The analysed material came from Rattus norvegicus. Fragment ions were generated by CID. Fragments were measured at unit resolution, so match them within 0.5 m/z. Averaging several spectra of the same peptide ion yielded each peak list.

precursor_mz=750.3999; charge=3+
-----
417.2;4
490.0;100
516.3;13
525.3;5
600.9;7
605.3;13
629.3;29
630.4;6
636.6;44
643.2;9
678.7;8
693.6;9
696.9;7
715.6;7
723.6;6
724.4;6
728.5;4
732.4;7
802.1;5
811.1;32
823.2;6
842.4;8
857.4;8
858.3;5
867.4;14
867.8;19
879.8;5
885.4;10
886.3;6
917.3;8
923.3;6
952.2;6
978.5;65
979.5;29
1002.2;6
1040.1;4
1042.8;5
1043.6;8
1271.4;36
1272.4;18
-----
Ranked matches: {"VFVAVLDINDNAPEFPFTIK": "high, 90%"}
PTMs: none | Elemental formula: C107H161N23O30 | Matched intensity: 75% | Protein match: Cadherin-related family member 5 (Cdhr5, Q9JIK1) | Position in protein: 113-132 | Species: Rattus norvegicus
Explained peaks: b4 (417.2), y8^2+ (490.0), b5 (516.3), y9^2+ (525.3), b11^2+ (600.9), y5 (605.3), b6 (629.3), b6 M+1 (630.4), b12^2+ (636.6), y12^2+ (696.9), y14^2+ (811.1), b8 (857.4), b8 M+1 (858.3), y15^2+ (867.8), y8 (978.5), y8 M+1 (979.5), y18^2+ (1002.2), b12 (1271.4), b12 M+1 (1272.4)